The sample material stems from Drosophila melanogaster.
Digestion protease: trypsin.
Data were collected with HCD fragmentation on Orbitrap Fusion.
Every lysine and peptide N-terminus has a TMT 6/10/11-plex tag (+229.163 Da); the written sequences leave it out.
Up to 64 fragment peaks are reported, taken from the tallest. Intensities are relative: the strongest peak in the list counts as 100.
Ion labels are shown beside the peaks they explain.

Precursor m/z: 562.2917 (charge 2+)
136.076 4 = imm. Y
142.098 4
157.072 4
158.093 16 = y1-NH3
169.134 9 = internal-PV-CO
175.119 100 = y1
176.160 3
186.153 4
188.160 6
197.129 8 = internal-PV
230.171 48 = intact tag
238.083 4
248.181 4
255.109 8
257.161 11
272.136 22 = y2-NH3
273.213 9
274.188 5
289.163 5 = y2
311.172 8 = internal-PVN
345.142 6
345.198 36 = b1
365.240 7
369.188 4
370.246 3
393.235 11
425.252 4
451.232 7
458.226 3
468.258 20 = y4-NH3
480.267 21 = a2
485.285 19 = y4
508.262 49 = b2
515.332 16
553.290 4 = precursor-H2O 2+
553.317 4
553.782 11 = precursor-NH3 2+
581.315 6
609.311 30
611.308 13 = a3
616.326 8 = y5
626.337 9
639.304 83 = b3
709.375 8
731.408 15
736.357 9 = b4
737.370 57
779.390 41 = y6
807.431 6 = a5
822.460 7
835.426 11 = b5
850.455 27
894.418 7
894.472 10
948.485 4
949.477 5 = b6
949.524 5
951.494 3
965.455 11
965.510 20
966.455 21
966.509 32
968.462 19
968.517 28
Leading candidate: DYMPVNR
P(correct): 0.99
Elemental formula: C46[13C]4H79N12[15N]O14S
Monoisotopic mass: 1122.5695 Da
Error: -0.6 ppm
Cleavages seen: 6 of 6
Organism: Drosophila melanogaster
Precursor neutral mass: 1122.569 Da
Residues the ladder does not order: none
Probable second peptide in the scan: YSEQLVR (2+, m/z 562.32): y2 274.188, y4 515.332, b3 609.311, y6 731.408, b4 737.370, b5 850.455, b6 949.524